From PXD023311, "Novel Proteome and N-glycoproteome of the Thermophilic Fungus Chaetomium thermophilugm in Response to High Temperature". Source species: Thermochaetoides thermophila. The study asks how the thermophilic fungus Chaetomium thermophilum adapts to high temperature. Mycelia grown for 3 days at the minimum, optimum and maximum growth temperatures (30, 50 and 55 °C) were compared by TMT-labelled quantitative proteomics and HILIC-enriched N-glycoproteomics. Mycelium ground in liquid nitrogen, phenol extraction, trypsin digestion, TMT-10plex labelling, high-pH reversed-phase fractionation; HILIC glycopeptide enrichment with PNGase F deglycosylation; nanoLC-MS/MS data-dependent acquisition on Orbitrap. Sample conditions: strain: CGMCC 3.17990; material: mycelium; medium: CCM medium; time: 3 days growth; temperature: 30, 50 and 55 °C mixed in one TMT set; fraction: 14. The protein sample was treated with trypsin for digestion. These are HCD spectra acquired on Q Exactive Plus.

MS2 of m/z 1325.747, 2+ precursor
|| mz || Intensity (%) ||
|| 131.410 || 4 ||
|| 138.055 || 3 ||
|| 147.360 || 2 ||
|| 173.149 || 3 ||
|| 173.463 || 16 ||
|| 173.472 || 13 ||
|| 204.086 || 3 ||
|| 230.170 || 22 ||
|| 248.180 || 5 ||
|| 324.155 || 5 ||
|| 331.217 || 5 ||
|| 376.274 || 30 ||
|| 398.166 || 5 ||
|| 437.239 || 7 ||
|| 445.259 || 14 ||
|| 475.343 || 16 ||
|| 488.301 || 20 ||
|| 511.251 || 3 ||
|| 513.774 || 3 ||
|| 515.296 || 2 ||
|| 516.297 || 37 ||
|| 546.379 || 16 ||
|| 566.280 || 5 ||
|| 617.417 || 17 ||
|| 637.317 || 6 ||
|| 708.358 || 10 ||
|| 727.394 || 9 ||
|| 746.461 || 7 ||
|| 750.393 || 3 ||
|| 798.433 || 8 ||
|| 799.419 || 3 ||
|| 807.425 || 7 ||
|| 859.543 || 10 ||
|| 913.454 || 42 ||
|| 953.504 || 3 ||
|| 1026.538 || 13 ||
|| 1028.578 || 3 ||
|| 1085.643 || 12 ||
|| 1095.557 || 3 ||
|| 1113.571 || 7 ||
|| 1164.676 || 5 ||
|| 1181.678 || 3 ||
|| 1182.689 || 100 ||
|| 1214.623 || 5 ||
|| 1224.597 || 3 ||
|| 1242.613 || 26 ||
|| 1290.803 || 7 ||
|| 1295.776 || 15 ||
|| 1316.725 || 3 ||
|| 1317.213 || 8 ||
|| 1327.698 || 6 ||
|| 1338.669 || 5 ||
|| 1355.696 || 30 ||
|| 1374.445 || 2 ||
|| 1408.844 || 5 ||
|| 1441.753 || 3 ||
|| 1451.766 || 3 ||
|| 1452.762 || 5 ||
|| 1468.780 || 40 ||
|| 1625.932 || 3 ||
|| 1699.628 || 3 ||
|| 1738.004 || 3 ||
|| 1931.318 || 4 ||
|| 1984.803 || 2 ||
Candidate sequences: {"[+229.1629]-TNAPNADLSEILPPEIEAAVK[+229.1629]": "90%"}
Mods: a TMT 6/10/11-plex tag on the N-terminus and a TMT 6/10/11-plex tag on K21
Chemical formula: C112[13C]8H198N26[15N]2O38
Calculated monoisotopic mass: 2649.4631 Da
Share of listed intensity explained: 83%
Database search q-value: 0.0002
Organism: Chaetomium thermophilum
Observed mass: 2649.479 Da
Peak assignments:
1182.689,y9
913.454,b7
1468.780,b12
516.297,b3
376.274,y1
1355.696,b11
1242.613,b10
230.170,whole tag
488.301,a3
617.417,y4
546.379,y3
475.343,y2
1295.776,y10
445.259,b2
1026.538,b8
1085.643,y8
859.543,y6
727.394,b5
1317.213,prec-NH3^2
798.433,b6
1113.571,b9
746.461,y5
437.239,int LPPE
637.317,int PPEIEA
1327.698,a11
566.280,int PPEIE
1214.623,a10
331.217,b1
398.166,int PNAD
1164.676,y9-H2O
324.155,int PPE
1452.762,b12-NH3 iso1
1338.669,b11-NH3
1316.725,prec-H2O^2
1451.766,b12-NH3
511.251,int PNADL
1738.004,y14
1224.597,b10-H2O
1095.557,b9-H2O